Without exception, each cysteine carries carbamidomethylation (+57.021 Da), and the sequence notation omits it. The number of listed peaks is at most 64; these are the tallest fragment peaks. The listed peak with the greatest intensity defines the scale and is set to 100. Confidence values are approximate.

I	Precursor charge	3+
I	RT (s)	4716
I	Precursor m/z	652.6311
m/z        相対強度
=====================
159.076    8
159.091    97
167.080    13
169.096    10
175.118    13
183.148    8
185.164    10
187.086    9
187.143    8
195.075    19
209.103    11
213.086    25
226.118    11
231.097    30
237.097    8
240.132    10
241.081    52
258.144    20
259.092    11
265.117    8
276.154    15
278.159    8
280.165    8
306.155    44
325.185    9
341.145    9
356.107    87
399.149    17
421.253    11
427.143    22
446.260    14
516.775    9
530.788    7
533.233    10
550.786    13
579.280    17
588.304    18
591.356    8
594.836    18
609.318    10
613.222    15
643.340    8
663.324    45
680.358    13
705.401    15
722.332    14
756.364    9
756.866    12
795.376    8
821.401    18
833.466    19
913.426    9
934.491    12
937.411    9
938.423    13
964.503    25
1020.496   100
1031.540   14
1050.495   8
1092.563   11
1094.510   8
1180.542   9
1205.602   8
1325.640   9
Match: EEDAWPAHPQDAYGLEK, probability 0.99
Calculated monoisotopic mass: 1954.8697 Da
Error: +0.9 ppm
Intensity explained: 58%
Observed mass: 1954.871 Da
Annotated peaks: 159.091 immonium W, 169.096 internal PA, 209.103 internal AH, 226.118 internal PQ, 231.097 a2, 241.081 b2-18, 258.144 y2-18, 259.092 b2, 276.154 y2, 306.155 internal PAH, 341.145 internal PQD, 356.107 b3-18, 427.143 b4-18, 446.260 y4, 579.280 y10(2+), 609.318 y5, 613.222 b5-18, 663.324 y12(2+), 680.358 y6, 756.364 y13(2+), 756.866 y13(2+) M+1, 1020.496 y9, 1325.640 y12

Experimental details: enzyme=trypsin. Spectra from Q Exactive.